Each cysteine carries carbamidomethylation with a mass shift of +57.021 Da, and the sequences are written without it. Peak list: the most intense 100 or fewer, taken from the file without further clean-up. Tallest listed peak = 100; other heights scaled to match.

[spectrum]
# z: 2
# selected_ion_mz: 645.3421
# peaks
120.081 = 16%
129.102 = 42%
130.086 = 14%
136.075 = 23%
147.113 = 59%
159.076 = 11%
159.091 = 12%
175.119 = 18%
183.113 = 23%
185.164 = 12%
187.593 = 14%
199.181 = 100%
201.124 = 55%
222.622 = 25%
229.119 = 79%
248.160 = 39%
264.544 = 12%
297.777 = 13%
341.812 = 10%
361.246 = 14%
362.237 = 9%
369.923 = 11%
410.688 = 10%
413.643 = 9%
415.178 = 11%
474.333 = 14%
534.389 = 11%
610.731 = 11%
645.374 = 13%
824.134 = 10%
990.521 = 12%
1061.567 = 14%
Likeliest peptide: IDADCQLLLTK 99%
Modifications: only the fixed ones | Elemental formula: C55H96N14O19S | Theoretical neutral mass: 1288.6697 Da | Precursor error: -0.0 ppm | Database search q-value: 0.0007
Interpreted peaks:
| m/z | ion |
|---|---|
| 129.102 | y(1)-H2O |
| 130.086 | y(1)-NH3 |
| 147.113 | y(1) |
| 201.124 | a(2) |
| 229.119 | b(2) |
| 248.160 | y(2) |
| 361.246 | y(3) |
| 415.178 | b(4) |
| 474.333 | y(4) |
| 990.521 | y(8) |
| 1061.567 | y(9) |

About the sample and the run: Organism(s): Sordaria macrospora. Conditions of this sample: material: mycelium, biotin affinity-enriched proteins; medium: Biomalt maize medium. Proteolysis: trypsin. Acquired on Q Exactive HF. Processing: isotope clusters collapsed and converted to charge 1; other peaks left as measured.